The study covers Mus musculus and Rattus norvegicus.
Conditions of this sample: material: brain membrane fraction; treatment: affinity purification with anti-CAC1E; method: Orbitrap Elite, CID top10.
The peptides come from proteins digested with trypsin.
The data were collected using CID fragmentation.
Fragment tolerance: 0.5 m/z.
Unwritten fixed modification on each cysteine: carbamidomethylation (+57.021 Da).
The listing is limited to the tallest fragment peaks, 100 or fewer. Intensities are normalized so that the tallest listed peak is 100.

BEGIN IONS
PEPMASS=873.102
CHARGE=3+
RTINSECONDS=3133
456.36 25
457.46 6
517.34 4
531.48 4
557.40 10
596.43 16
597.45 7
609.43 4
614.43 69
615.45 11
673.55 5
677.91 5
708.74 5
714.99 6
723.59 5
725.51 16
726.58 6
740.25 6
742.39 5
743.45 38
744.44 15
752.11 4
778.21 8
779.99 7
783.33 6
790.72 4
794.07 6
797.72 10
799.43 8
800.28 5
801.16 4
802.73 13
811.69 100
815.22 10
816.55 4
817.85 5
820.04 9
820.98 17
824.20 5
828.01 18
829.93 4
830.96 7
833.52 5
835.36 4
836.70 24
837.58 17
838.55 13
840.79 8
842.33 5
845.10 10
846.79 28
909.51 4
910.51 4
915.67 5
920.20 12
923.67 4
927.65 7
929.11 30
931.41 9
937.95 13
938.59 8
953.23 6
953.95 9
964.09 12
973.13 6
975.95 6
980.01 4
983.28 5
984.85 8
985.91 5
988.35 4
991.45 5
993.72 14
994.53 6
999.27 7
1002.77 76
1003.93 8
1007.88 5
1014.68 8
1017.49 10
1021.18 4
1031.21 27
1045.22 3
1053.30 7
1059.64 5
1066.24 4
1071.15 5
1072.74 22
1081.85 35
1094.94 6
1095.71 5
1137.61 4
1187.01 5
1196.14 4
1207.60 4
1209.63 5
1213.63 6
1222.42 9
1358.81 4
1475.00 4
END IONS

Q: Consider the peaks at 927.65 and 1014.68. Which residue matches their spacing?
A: For a gap of 87.03, the match is serine (S), with residue mass 87.03.

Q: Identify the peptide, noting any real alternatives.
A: AEEVMLAEENKNSGTSALEGTPLAR
Estimated confidence: high, 99%

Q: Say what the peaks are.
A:
1002.77	b19(2+)
614.43	y6
743.45	y7
1081.85	b21(2+)
1031.21	b20(2+)
456.36	y4
1072.74	b21-H2O(2+)
596.43	y6-H2O
725.51	y7-H2O
993.72	b19-H2O(2+)
802.73	b15(2+)
937.95	b18(2+) or y18(2+)
964.09	y19-H2O(2+)
615.45	y6 13C
557.40	y5
1222.42	b24(2+)
1014.68	y10
927.65	y9
726.58	y7-H2O 13C
973.13	y19(2+)
457.46	y4 13C
1358.81	b12

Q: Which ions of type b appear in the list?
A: b12, b15, b19, b20, b21 and b24.